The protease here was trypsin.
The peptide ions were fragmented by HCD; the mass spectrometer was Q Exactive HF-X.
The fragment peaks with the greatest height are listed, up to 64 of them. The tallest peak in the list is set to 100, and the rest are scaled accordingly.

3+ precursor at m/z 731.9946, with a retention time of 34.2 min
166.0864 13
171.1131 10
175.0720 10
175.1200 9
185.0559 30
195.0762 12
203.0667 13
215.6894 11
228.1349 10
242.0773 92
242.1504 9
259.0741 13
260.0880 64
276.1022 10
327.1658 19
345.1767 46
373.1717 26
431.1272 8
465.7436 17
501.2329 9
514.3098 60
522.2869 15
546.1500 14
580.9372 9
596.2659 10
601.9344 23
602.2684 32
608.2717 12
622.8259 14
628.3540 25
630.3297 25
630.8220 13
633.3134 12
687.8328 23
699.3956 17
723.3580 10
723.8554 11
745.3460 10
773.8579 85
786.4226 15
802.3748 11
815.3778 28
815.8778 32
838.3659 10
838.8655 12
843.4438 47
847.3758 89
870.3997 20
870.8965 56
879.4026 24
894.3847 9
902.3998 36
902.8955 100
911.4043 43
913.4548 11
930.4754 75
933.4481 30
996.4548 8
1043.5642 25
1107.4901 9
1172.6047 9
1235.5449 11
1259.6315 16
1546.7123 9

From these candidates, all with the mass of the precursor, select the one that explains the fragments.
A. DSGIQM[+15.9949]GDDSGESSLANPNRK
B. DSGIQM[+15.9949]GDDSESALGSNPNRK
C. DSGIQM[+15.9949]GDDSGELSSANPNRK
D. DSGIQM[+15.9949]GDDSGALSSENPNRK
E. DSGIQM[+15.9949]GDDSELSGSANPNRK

Answer E: DSGIQM[+15.9949]GDDSELSGSANPNRK.

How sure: near certain, 99%
Peak identities: 514.3098 -> y4 | 628.3540 -> y5 | 699.3956 -> y6 | 786.4226 -> y7 | 843.4438 -> y8 | 930.4754 -> y9 | 465.7436 -> y9^2 | 1043.5642 -> y10 | 522.2869 -> y10^2 | 1172.6047 -> y11 | 1259.6315 -> y12 | 687.8328 -> y13^2 | 745.3460 -> y14^2 | 1546.7123 -> y15 | 773.8579 -> y15^2 | 847.3758 -> y16^2 | 911.4043 -> y17^2 | 996.4548 -> y19^2 | 203.0667 -> b2 | 260.0880 -> b3 | 373.1717 -> b4 | 501.2329 -> b5 | 913.4548 -> y9-NH3 | 815.3778 -> y16-CH4SO^2 | 838.3659 -> y16-H2O^2 | 838.8655 -> y16-NH3^2 | 879.4026 -> y17-CH4SO^2 | 902.3998 -> y17-H2O^2 | 902.8955 -> y17-NH3^2 | 185.0559 -> b2-H2O | 242.0773 -> b3-H2O | 175.0720 -> a2 | 345.1767 -> a4 | 171.1131 -> GI internal | 242.1504 -> IQ internal | 276.1022 -> QM[+15.9949] internal | 815.8778 -> y16-CH4SO^2 13C